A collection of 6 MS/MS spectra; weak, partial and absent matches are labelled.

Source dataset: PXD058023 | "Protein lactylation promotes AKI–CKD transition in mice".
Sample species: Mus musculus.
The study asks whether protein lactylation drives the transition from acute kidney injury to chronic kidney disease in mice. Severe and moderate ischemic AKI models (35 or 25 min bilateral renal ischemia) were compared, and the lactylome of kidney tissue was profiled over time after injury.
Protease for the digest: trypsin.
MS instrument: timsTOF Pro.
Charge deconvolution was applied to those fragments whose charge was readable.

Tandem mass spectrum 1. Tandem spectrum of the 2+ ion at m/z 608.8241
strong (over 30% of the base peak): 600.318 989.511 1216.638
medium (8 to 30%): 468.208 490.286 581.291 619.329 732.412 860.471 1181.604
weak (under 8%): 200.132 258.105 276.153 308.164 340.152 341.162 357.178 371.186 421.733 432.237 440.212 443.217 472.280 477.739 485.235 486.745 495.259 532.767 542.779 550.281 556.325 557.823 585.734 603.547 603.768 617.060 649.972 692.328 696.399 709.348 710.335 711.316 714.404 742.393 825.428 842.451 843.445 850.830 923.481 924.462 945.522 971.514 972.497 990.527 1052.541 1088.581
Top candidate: QVEQLEK[hydroxyisobutyryl]EK [strong]
Precursor mass error: -0.8 ppm
Bonds covered: 7 of 8
Source protein: Eukaryotic translation initiation factor 3 subunit A (Eif3a, P23116)
Order not fixed by the main ion series: E8-K9
Peak assignments: y2 = 276.153 | b3-17 = 340.152 | b3 = 357.178 | y6-18(2+) = 421.733 | b4-17 = 468.208 | y3-18 = 472.280 | b4 = 485.235 | y7-17(2+) = 486.745 | y3 = 490.286 | y7(2+) = 495.259 | b5-17 = 581.291 | y4 = 619.329 | b6-18 = 709.348 | b6-17 = 710.335 | y5-18 = 714.404 | y5 = 732.412 | y6-17 = 843.445 | y6 = 860.471 | b7-18 = 923.481 | b7-17 = 924.462 | y7 = 989.511 | y8 = 1088.581 | prec = 1216.638

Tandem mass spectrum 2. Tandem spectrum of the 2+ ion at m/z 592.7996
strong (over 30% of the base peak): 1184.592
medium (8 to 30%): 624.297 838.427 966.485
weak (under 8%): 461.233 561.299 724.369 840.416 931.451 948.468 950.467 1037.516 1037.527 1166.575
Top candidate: FAQK[hydroxyisobutyryl]YGGAEK [strong]
Precursor mass error: -2.3 ppm
Bonds covered: 5 of 9
Order not fixed by the main ion series: G6-K10
Peak assignments: y5 = 461.233 | b4 = 561.299 | y6 = 624.297 | b5 = 724.369 | y7 = 838.427 | y8-18 = 948.468 | y8 = 966.485 | y9 = 1037.527 | prec = 1184.592

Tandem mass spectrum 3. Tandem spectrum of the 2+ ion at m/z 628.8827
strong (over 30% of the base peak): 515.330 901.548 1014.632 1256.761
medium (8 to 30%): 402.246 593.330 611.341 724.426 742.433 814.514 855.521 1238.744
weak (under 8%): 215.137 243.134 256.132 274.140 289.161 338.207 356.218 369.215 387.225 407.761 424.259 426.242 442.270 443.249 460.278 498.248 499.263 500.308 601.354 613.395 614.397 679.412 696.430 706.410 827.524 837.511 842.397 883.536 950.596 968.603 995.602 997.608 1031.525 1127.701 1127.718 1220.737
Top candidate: ELISK[Carboxymethyl]ILLNR [moderate]
Peak assignments: a2 = 215.137 | b2 = 243.134 | int(SK[Carboxymethyl]) = 274.140 | y2 = 289.161 | b3-18 = 338.207 | b3 = 356.218 | int(ISK[Carboxymethyl]-18) = 369.215 | int(ISK[Carboxymethyl]) = 387.225 | y3 = 402.246 | y6(2+) = 407.761 | y7-18(2+) = 442.270 | b4 = 443.249 | int(LISK[Carboxymethyl]) = 500.308 | y4 = 515.330 | b5-18 = 611.341 | b6-18 = 724.426 | b6 = 742.433 | y6 = 814.514 | a7 = 827.524 | b7-18 = 837.511 | b7 = 855.521 | y7-18 = 883.536 | y7 = 901.548 | b8-18 = 950.596 | b8 = 968.603 | y8-17 = 997.608 | y8 = 1014.632 | y9 = 1127.718 | prec = 1256.761

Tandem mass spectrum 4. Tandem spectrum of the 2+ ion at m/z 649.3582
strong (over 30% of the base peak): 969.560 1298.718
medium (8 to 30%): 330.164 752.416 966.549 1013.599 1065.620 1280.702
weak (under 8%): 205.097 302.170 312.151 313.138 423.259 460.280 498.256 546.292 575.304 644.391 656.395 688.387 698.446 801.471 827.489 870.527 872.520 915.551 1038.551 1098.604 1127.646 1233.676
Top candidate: TMVK[hydroxyisobutyryl]TLDYIK [weak]
Peak assignments: a2 = 205.097 | y3 = 423.259 | b4 = 546.292 | y6 = 752.416 | y7 = 966.549 | y8 = 1065.620

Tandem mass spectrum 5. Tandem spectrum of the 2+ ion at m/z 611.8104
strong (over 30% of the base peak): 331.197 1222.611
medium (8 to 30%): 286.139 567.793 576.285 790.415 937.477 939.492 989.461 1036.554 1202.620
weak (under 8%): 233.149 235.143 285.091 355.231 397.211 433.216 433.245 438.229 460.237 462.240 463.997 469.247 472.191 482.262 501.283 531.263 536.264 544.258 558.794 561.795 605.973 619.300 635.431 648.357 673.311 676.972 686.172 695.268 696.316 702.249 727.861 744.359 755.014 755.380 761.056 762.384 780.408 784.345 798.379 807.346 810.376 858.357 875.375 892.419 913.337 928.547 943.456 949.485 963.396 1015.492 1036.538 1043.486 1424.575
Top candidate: ADVFK[hydroxyisobutyryl]NMPSK [strong]
Precursor mass error: -0.1 ppm
Bonds covered: 7 of 9
Source protein: Chromodomain-helicase-DNA-binding protein 4 (Chd4, Q6PDQ2)
Order not fixed by the main ion series: A1-D2, S9-K10
Peak assignments: b3 = 286.139 | y3 = 331.197 | b4 = 433.216 | y7-18(2+) = 460.237 | y4 = 462.240 | y7(2+) = 469.247 | y5 = 576.285 | b6-17 = 744.359 | y6 = 790.415 | b7 = 892.419 | y7 = 937.477 | b8 = 989.461 | y8 = 1036.554 | prec = 1222.611

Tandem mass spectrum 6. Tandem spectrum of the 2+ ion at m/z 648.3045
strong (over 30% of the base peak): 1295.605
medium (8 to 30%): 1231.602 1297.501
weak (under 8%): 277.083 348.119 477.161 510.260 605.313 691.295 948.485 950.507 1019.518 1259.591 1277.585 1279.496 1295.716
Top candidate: M[Oxidation]EAEK[hydroxyisobutyryl]EELSK [weak]
Peak assignments: b2 = 277.083 | b3 = 348.119 | b4 = 477.161 | y8(2+) = 510.260 | y5 = 605.313 | b5 = 691.295 | y7 = 948.485 | y8 = 1019.518